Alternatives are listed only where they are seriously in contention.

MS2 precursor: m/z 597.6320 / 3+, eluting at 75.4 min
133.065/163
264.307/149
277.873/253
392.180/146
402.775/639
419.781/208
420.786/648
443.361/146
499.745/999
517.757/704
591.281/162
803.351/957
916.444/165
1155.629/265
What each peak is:
- 803.351: y6
- 916.444: y7
- 591.281: y4
- 392.180: b3
Possible sequences:
1. LYDILQEIPDWEEK 90%
Formula: C83H123N17O27 | Precursor error: -1.8 ppm | Share of listed intensity explained: 26% | Cleavages seen: 4 of 13 | From protein: U3 small nucleolar RNA-associated protein 22 (UTP22, P53254)

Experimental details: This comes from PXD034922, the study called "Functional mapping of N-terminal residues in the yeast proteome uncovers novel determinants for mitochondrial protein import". Sample species: Saccharomyces cerevisiae. The sample: strain: BY4741; material: cells; genotype: MAK3-protein A tagged; treatment: bait Mak3p (NatC); extract: IgG affinity purification of translating ribosomes (sel-TRAP). The protease here was trypsin. Instrument and fragmentation method: Q Exactive, HCD.